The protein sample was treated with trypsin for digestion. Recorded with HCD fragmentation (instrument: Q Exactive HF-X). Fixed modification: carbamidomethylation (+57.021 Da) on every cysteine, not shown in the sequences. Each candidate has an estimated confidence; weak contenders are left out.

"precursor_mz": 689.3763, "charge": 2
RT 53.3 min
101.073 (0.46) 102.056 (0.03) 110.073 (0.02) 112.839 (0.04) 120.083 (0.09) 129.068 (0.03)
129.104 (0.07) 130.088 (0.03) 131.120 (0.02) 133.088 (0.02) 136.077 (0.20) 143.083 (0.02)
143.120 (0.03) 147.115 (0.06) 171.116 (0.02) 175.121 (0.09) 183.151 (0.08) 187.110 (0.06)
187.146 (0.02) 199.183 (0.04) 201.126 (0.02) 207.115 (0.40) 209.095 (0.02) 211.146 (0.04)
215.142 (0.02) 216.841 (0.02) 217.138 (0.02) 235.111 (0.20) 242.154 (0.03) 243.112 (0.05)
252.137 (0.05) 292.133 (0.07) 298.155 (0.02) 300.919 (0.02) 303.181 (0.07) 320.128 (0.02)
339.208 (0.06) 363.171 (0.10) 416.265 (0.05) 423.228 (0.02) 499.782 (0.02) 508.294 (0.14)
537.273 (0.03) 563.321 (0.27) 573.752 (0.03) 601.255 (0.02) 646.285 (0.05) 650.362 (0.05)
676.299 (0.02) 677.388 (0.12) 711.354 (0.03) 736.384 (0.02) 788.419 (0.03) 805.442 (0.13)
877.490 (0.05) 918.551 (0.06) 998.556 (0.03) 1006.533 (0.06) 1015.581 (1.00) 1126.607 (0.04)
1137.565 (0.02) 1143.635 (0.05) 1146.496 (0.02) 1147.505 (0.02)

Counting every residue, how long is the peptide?
It contains 11 residues.

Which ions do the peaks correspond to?
101.073 imm. Q, 120.083 imm. F, 136.077 imm. Y, 175.121 y1, 183.151 internal PL-CO, 207.115 a2, 211.146 internal PL, 235.111 b2, 242.154 internal LQ, 292.133 internal YQ, 303.181 y2, 339.208 internal QPL, 363.171 b3, 416.265 y3, 499.782 y8-NH3++, 508.294 y8++, 677.388 y5, 788.419 y6-NH3, 805.442 y6, 998.556 y8-NH3, 1015.581 y8, 1126.607 y9-NH3, 1143.635 y9

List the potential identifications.
AYQPLQNFLQR (near certain)
Probable co-eluting peptide: GANMENILNFEK [z=2] - 129.068 b2, 147.115 y1, 243.112 b3, 423.228 y3, 537.273 y4, 650.362 y5, 877.490 y7, 1006.533 y8